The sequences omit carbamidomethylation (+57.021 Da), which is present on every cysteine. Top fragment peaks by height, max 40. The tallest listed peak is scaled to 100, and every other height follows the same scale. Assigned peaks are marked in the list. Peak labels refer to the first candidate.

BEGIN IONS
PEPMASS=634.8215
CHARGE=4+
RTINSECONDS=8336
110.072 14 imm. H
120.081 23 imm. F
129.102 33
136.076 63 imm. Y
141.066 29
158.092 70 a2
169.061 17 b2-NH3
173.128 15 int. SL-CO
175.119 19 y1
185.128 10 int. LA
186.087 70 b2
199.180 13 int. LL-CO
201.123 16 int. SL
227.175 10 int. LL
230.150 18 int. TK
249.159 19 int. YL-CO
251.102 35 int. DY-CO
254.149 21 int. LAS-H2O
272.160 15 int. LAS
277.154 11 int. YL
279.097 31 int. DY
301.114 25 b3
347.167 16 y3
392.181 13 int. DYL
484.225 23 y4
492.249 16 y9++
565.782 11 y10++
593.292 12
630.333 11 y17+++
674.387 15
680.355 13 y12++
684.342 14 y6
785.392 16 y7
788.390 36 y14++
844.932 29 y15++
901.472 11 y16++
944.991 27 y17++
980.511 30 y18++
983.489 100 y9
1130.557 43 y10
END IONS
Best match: NADYLASLLSETKFPTTSIHGDR, probability 0.99
Modified residues: none | Molecular formula: C111H174N30O38 | Mass error: -1.4 ppm | Matched intensity: 91% | Bonds covered: 15 of 22 | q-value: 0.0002 | Protein: RNA helicase (AaeL_AAEL004978, Q17BF7) | Organism: Aedes aegypti | Residues whose order the peaks leave open: N1-A2, Y4-L5, S10-E11, T12-K13, P15-T16, S18-I19, G21-D22

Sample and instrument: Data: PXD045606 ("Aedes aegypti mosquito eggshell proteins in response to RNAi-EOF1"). Sample species: Aedes aegypti aegypti. Conditions of this sample: material: eggshell from mature ovarian follicles; extract: 6 M guanidine hydrochloride extraction, gel band; time: 4 days after blood meal. Digested with trypsin. Recorded on Q Exactive Plus.